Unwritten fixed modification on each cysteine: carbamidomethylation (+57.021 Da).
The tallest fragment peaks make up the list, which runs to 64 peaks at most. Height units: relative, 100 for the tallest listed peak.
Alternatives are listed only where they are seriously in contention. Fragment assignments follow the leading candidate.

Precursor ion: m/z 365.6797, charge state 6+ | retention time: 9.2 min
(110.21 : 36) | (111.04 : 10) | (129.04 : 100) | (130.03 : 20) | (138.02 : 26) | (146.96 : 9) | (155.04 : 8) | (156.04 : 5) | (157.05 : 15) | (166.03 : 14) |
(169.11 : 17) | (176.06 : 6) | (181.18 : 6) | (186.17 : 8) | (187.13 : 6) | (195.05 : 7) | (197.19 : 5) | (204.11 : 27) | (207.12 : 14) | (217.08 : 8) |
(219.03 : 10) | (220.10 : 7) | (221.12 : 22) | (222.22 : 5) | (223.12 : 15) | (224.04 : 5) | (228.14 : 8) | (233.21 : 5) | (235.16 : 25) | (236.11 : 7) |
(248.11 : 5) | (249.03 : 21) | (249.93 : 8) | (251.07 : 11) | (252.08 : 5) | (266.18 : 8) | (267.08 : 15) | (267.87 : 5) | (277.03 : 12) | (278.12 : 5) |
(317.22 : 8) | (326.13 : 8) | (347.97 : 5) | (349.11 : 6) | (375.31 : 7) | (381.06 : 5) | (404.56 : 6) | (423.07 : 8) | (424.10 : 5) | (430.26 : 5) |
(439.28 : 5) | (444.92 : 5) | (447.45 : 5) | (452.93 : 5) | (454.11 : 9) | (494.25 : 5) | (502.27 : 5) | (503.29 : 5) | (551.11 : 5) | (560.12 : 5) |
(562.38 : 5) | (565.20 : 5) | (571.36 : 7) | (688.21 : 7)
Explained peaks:
imm. H 110.21
a2 or y1-H2O 129.04
y1 146.96
b2 157.05
y2 204.11
b3 228.14
y3 317.22
y4 454.11
y11++ 571.36
Matches:
  GVAM(+15.99)NPVEHPHGGGNHQHIGK (prob. 0.99)
Monoisotopic mass: 2188.0345 Da | Error: +0.0 ppm | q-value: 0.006 | Precursor neutral mass: 2188.035 Da | Stretches of unproven order: G1-V2, M4-P10, H11-Q17

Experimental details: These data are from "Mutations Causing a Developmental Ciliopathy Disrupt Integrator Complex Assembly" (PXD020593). The study covers Drosophila melanogaster and Homo sapiens. Sample conditions: strain: S2. Digestion: trypsin. The experiment used Orbitrap Fusion as its mass spectrometer. Low-resolution MS/MS; allow 0.5 m/z on fragment masses.